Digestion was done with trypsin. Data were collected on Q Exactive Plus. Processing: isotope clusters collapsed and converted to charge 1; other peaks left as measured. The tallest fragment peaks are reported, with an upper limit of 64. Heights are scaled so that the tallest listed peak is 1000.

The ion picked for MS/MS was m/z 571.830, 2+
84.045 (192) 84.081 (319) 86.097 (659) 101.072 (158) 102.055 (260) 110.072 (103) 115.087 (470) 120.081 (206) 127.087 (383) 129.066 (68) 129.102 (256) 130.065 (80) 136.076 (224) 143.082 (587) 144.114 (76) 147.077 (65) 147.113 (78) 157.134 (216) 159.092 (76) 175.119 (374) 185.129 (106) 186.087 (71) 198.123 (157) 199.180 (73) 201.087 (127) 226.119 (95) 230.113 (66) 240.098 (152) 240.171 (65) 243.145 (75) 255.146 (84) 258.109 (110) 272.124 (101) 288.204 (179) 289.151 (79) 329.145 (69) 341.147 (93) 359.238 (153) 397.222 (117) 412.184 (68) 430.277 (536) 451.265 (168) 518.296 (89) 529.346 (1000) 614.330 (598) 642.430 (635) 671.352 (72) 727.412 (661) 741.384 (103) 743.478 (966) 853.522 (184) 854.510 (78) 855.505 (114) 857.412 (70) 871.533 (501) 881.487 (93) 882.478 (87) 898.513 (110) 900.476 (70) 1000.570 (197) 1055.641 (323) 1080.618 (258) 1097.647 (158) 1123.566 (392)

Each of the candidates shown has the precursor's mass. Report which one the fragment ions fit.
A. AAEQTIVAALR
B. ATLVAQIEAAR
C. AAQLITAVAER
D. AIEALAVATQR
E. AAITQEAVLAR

Candidate A. b and y ions matched to peaks: 11 for A, 1 for B, 3 for C, 2 for D and 5 for E.

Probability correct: 99%
Marked peaks: 84.05: imm(E-H2O), 86.10: imm(L/I), 101.07: imm(Q), 102.06: imm(E), 115.09: a2, 143.08: b2, 157.13: internal-AL-CO, 175.12: y1, 185.13: internal-AL, 201.09: internal-AE, 230.11: internal-QT, 240.10: internal-EQ-H2O, 258.11: internal-EQ, 272.12: b3, 288.20: y2, 329.15: internal-AEQ, 359.24: y3, 430.28: y4, 529.35: y5, 642.43: y6, 743.48: y7, 853.52: y8-H2O, 854.51: y8-NH3, 871.53: y8, 1000.57: y9